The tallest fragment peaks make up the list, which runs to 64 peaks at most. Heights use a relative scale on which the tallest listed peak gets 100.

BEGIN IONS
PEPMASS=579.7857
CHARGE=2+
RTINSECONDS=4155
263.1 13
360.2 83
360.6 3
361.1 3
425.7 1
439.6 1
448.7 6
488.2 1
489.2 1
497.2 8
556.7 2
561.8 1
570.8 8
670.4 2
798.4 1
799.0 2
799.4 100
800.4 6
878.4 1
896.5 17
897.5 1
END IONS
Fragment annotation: y(2) 263.1; y(3) 360.2; parent-H2O++ 570.8; b(3) 670.4; b(4) 799.4; b(4) M+1 800.4; b(5)-H2O 878.4; b(5) 896.5; b(5) M+1 897.5
Peptide call: [TMTpro]-YSDEPPF 99%
Mods: a TMTpro tag on the N-terminus | Chemical formula: C48[13C]7H76N8[15N]2O17 | Calculated mass: 1157.5565 Da | Precursor mass error: +0.3 ppm | Intensity explained: 88% | Cleavages seen: 3 of 6 | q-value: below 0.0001 | Observed mass: 1157.557 Da | Residues whose order the peaks leave open: Y1-D3, P6-F7

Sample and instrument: The sample under study is from Streptomyces formicae. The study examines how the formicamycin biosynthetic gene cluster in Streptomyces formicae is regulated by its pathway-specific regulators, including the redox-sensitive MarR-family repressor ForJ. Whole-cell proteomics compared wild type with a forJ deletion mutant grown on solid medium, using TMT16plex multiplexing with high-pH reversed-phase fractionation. Experimental condition: material: whole-cell biomass; medium: SFM agar; time: 5 days growth. Digest: trypsin. The instrument in this experiment was Orbitrap Eclipse; ions were fragmented by CID. Fragment masses are of low resolution, good to about 0.5 m/z.